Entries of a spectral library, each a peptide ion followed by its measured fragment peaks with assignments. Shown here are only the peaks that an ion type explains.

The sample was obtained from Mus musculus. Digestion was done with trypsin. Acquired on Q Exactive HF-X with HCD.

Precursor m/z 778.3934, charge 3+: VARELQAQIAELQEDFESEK
185.128   0.110 int IA
200.104   0.160 int QA
201.087   0.178 int AE
242.149   0.113 int LQ
258.144   0.111 y2-H2O
314.169   0.113 int IAE
363.186   0.187 y3
384.720   0.147 b7++
440.243   0.112 b8-NH3++
448.751   0.495 b8++
492.229   0.138 y4
505.295   0.212 b9++
639.296   0.205 y5
697.405   0.337 b6
754.317   0.264 y6
768.438   0.347 b7
865.343   0.106 y7-H2O
883.369   0.561 y7
896.495   1.000 b8
993.426   0.121 y8-H2O
994.392   0.309 y8-NH3
1009.585   0.279 b9
1011.422   0.496 y8
1080.624   0.173 b10
1124.506   0.472 y9
1209.656   0.396 b11
1253.558   0.347 y10
1324.583   0.400 y11
Match probability: 0.99